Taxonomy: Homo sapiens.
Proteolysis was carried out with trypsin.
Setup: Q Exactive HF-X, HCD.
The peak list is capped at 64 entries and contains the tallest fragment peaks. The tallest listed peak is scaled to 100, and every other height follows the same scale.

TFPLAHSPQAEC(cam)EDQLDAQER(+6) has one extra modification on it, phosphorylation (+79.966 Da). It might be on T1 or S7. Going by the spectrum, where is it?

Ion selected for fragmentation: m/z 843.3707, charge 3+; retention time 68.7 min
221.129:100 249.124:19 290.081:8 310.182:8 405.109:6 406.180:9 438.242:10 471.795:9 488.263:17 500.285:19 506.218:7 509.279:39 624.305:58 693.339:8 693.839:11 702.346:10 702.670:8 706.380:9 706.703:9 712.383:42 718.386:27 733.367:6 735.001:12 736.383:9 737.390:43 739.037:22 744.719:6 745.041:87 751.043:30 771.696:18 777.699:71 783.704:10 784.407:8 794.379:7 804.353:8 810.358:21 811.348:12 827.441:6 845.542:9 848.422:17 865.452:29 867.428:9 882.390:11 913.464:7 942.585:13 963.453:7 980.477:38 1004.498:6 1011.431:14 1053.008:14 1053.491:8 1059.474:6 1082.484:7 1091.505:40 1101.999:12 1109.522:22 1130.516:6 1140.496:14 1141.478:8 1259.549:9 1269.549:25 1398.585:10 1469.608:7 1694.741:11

The residue carrying it is S7: TFPLAHS(ph)PQAEC(cam)EDQLDAQER(+6). It is S7, and not T1, that fits b2+ at 249.124 and y19++ at 1140.496.

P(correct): 0.99
Assigned peaks: 310.182 [y2+] | 438.242 [y3+] | 509.279 [y4+] | 624.305 [y5+] | 737.390 [y6+] | 865.452 [y7+] | 980.477 [y8+] | 1109.522 [y9+] | 1269.549 [y10+] | 1398.585 [y11+] | 1694.741 [y14+] | 1140.496 [y19++] | 249.124 [b2+] | 1059.474 [b9+] | 1130.516 [b10+] | 1259.549 [b11+] | 848.422 [y7-NH3+] | 963.453 [y8-NH3+] | 1091.505 [y9-H2O+] | 882.390 [y15-H3PO4++] | 736.383 [b7-H3PO4+] | 221.129 [a2+] | 290.081 [EC(cam) internal] | 405.109 [C(cam)ED internal]